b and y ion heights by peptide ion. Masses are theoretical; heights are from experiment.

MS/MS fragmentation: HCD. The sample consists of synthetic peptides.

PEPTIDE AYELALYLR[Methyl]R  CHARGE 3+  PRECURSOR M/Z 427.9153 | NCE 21
524.319:100 y8++
459.798:19 y7++
605.851:18 y9++
235.108:9 b2
403.256:7 y6++
364.150:2 b3
367.737:1 y5++

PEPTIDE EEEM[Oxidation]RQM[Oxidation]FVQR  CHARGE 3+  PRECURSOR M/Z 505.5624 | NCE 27
628.797:100 y9++
549.314:99 y4
490.758:96 y7++
564.276:75 y8++
402.246:70 y3
303.178:43 y2
696.350:26 y5
693.319:18 y10++
175.119:10 y1
259.092:10 b2
824.408:10 y6
348.679:5 y5++
275.161:4 y4++
201.627:3 y3++
410.169:3 b6++
412.708:3 y6++
691.272:2 b5
819.330:1 b6

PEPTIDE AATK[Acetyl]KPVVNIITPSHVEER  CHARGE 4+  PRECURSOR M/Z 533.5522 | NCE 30
427.212:100 y7++
853.416:79 y7
477.736:76 y8++
534.278:58 y9++
954.464:45 y8
647.841:29 y11++
143.081:25 b2
590.820:19 y10++
1067.548:19 y9
532.273:18 y4
738.451:16 b7
795.436:16 y14++
335.169:15 y5++
663.709:15 y17+++
951.562:14 b9
532.827:12 b10++
669.331:12 y5
756.363:12 y6
573.325:11 y15+++
378.685:10 y6++
433.204:9 y3
498.275:9 y13+++
630.027:9 y16+++
837.519:9 b8
859.483:9 y15++
175.119:8 y1
476.285:8 b9++
369.729:7 b7++
304.162:4 y2
244.129:3 b3
542.330:3 b5
687.388:3 y18+++
697.375:3 y12++

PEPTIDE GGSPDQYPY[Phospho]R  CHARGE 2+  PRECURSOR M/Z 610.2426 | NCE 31
515.201:100 y3
509.705:96 y7++
678.265:60 y4
921.350:25 y6
1018.403:18 y7
553.221:12 y8++
806.323:9 y5
175.119:7 y1
202.082:6 b3
403.665:3 y5++
115.050:2 b2
299.135:2 b4
418.149:2 y2
542.221:2 b6
705.284:2 b7
414.162:1 b5

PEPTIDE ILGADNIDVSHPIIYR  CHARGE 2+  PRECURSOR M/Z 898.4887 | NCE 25
785.405:100 y14++
661.403:97 y5
1099.589:84 y9
885.494:68 y7
841.947:35 y15++
798.462:33 y6
984.562:33 y8
1135.574:33 b11
663.862:28 y11++
338.182:22 y2
697.388:20 b7
721.375:19 y12++
812.415:18 b8
1212.674:18 y10
1569.802:18 y14
1441.743:16 y12
1326.716:15 y11
175.119:14 y1
451.266:14 y3
584.304:14 b6
756.894:13 y13++
227.175:12 b2
470.261:11 b5
911.483:11 b9
1458.795:10 b14
284.197:9 b3
1345.711:8 b13
355.234:6 b4
998.515:6 b10
1621.858:6 b15
564.350:3 y4
550.298:2 y9++
606.840:2 y10++
1232.627:2 b12
1512.781:2 y13

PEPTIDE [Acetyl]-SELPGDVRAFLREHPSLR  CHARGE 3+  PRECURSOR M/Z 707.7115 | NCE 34
875.479:100 y15++
175.119:91 y1
130.050:48 b1
259.092:45 b2
472.288:39 y4
609.347:27 y5
740.928:27 y12++
692.373:21 b12++
738.389:18 y6
974.008:18 b17++
613.344:15 y10++
372.177:9 b3
798.442:9 y13++
825.423:9 b14++
917.466:9 b16++
932.021:9 y16++
577.825:6 y9++

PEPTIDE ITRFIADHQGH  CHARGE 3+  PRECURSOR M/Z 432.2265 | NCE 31
156.077:100 y1
591.294:79 y10++
239.611:78 y4++
817.457:70 b7
213.098:49 y2
518.309:48 b4
341.157:36 y3
631.393:29 b5
593.243:28 y5
664.280:27 y6
478.216:26 y4
371.240:24 b3
702.430:16 b6
332.644:13 y6++
297.125:12 y5++
541.791:12 b9++
477.761:11 b8++
570.301:10 b10++
215.139:8 b2
259.658:6 b4++
540.770:6 y9++
924.432:6 y8
954.516:5 b8

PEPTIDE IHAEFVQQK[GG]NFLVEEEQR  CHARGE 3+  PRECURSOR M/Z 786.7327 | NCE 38
789.374:100 y6
251.150:82 b2
902.458:82 y7
690.305:59 y5
1163.569:55 y9
1049.526:50 y8
303.178:48 y2
561.263:41 y4
697.367:40 b6
175.119:38 y1
598.298:37 b5
322.187:36 b3
451.230:28 b4
432.220:20 y3
825.425:16 b7
953.484:14 b8
1405.707:12 y10
226.119:6 b4++
954.484:6 y14++
1533.766:6 y11

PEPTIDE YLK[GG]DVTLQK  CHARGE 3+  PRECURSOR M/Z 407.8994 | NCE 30
489.303:100 y4
388.255:57 y3
275.171:45 y2
703.398:41 y6
147.113:34 y1
277.155:27 b2
588.372:24 y5
473.272:15 y7++
634.320:13 b4
519.293:12 b3
245.155:8 y4++
538.293:7 b8++
733.388:7 b5
529.814:5 y8++
317.663:4 b4++
194.631:3 y3++